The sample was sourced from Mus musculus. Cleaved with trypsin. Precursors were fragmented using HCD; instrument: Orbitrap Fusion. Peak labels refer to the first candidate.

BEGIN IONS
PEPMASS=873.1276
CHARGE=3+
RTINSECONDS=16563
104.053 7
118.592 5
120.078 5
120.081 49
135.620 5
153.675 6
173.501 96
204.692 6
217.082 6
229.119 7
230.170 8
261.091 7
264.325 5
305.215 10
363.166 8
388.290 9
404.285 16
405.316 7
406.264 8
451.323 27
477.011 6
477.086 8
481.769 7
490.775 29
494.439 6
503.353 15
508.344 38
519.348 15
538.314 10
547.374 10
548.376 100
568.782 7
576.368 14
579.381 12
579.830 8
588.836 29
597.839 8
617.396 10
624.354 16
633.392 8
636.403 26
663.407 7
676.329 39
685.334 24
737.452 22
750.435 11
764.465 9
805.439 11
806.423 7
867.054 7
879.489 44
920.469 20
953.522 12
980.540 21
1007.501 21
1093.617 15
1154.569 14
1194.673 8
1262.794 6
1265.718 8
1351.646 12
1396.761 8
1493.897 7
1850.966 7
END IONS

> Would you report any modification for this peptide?
Yep: a TMTpro tag on the N-terminus and a TMTpro tag on K19.

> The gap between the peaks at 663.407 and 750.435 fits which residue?
The gap amounts to 87.028; the matching residue is serine (S) at residue mass 87.032.

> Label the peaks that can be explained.
y1 +K[TMTpro]: 451.323
y2 +P: 548.376
y3 +D: 663.407
y4 +S: 750.435
b1 +[TMTpro]-V: 404.285
b2 +V: 503.353
b4 +GG: 617.396
b5 +F: 764.465
b6 +D: 879.489
b7 +T: 980.540
b8 +L: 1093.617
b9 +T: 1194.673
b10 +A: 1265.718
b11 +M: 1396.761
imm M: 104.053
imm F: 120.081
tag ion: 305.215

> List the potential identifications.
1. [TMTpro]-VVGGFDTLTAMENVESDPK[TMTpro]: 0.99

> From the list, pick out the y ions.
y1, y2, y3 and y4.

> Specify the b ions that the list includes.
b1, b2, b4, b5, b6, b7, b8, b9, b10 and b11.

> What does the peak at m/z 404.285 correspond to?
You are looking at b1 at m/z 404.285, which corresponds to the first residue (V), charge 1+.